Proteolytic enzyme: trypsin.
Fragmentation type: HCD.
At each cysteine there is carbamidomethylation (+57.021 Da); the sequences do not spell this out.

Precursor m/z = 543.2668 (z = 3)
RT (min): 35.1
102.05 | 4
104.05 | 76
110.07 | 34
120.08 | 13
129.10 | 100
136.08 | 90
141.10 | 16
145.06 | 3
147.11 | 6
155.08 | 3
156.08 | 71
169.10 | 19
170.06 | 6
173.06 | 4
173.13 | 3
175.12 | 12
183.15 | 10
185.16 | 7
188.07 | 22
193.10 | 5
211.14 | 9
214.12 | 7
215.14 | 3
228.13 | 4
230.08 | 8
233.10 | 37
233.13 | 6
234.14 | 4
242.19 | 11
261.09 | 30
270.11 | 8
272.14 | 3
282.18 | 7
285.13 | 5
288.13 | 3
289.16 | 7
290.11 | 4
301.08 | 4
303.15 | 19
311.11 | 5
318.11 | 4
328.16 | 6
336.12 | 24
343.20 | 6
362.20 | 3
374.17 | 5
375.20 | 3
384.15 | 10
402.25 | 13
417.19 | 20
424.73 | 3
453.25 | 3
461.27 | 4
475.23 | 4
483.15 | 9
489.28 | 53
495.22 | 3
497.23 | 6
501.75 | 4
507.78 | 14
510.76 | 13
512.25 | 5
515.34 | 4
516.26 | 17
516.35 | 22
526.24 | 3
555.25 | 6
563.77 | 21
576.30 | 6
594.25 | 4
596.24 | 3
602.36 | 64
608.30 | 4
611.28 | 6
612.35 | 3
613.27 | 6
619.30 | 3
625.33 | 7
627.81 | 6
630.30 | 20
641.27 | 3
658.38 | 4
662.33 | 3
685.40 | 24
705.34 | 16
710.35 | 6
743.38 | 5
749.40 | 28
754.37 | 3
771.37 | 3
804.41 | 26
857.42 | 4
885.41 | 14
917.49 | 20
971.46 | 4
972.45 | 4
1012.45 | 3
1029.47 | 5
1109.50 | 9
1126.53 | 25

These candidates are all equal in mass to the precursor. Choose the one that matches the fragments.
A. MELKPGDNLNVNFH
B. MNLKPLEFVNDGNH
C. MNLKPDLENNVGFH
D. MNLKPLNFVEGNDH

MELKPGDNLNVNFH, option A. Ion types: b and y; matched: 16 for A, 1 for B, 2 for C and 1 for D.

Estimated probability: 99%
Interpreted peaks:
m/z 104.05: M immonium
m/z 156.08: y1
m/z 233.10: a2
m/z 110.07: H immonium
m/z 261.09: b2
m/z 1126.53: y10
m/z 563.77: y10++
m/z 630.30: y5
m/z 417.19: y3
m/z 303.15: y2
m/z 516.26: y4
m/z 885.41: b8
m/z 120.08: F immonium
m/z 384.15: internal PGDN
m/z 1109.50: y10-NH3
m/z 270.11: internal PGD
m/z 627.81: y11++
m/z 613.27: y5-NH3
m/z 555.25: y10-NH3++
m/z 328.16: internal NVN
m/z 611.28: internal PGDNLN
m/z 497.23: internal PGDNL
m/z 285.13: y2-H2O
m/z 743.38: y6
m/z 374.17: b3
m/z 1029.47: y9
m/z 102.05: E immonium
m/z 972.45: y8
m/z 857.42: y7
m/z 475.23: internal NVNF
m/z 619.30: y11-NH3++
m/z 771.37: b7
m/z 1012.45: y9-NH3